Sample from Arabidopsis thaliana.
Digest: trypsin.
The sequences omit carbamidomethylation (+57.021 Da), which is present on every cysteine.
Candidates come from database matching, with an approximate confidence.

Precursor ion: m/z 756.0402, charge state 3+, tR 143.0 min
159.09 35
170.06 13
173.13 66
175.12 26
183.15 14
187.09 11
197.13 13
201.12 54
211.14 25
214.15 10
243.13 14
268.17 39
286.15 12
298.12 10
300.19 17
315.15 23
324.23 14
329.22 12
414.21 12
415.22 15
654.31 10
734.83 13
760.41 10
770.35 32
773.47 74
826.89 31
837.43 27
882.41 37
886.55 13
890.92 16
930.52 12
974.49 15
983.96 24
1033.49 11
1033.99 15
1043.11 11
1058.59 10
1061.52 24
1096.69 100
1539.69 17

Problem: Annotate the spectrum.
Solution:
- 175.12: y(1)
- 837.43: y(6)
- 974.49: y(7)
- 1061.52: y(8)
- 734.83: y(11)^2
- 1539.69: y(12)
- 770.35: y(12)^2
- 826.89: y(13)^2
- 890.92: y(14)^2
- 983.96: y(15)^2
- 1033.49: y(16)^2
- 201.12: b(2)
- 300.19: b(3)
- 882.41: y(14)-NH3^2
- 173.13: a(2)
- 286.15: int VW
- 315.15: int WQ
- 414.21: int VWQ
- 159.09: W immonium
- 1033.99: y(16)^2 isotope

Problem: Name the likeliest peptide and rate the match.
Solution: SIVWQIAEDYSHCEFLIR (99%)

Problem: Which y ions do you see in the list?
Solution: y1, y6, y7, y8, y11, y12, y13, y14, y15 and y16.